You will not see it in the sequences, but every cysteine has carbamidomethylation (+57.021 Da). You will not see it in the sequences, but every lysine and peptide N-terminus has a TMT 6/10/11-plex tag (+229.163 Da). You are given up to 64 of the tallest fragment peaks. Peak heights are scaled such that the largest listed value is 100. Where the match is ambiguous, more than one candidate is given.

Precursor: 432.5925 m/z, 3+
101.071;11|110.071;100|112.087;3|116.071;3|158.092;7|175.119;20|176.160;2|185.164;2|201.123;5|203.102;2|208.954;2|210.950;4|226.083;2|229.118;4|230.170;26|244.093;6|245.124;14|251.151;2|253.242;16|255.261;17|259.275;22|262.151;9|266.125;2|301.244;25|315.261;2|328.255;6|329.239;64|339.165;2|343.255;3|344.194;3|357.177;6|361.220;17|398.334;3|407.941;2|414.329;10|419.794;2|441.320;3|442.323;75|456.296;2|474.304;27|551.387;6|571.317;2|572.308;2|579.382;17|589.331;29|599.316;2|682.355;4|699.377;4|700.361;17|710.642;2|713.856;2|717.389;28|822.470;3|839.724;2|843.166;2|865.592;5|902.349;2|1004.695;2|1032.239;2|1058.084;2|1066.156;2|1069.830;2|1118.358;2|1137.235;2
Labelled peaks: {"101.071": "imm(Q)", "110.071": "imm(H)", "112.087": "imm(R-NH3)", "158.092": "y1-NH3", "175.119": "y1", "201.123": "int(DI-CO)", "229.118": "int(DI)", "230.170": "intact tag", "244.093": "int(QD)", "245.124": "y2-NH3", "251.151": "int(LH)", "262.151": "y2", "266.125": "int(HQ)", "301.244": "a1", "329.239": "b1", "344.194": "y3-NH3", "357.177": "int(QDI)", "361.220": "y3", "414.329": "a2", "442.323": "b2", "456.296": "y4-H2O", "474.304": "y4", "551.387": "a3", "571.317": "y5-H2O", "572.308": "y5-NH3", "579.382": "b3", "589.331": "y5", "699.377": "y6-H2O", "700.361": "y6-NH3", "717.389": "y6", "822.470": "b5"}
Sequences that fit:
- VLHQDIVSR	0.99
Elemental formula: C54[13C]4H99N16[15N]O16; Precursor mass error: -0.3 ppm; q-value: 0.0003; Residues whose order the peaks leave open: none

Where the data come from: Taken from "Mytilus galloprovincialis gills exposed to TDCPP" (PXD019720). The sample is from Mytilus galloprovincialis. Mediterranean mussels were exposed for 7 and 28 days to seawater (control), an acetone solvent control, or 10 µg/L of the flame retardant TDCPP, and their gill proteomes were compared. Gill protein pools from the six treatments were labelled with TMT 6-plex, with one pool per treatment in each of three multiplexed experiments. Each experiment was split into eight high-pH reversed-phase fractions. The peptides result from digestion with trypsin. Acquisition instrument: LTQ Orbitrap Elite.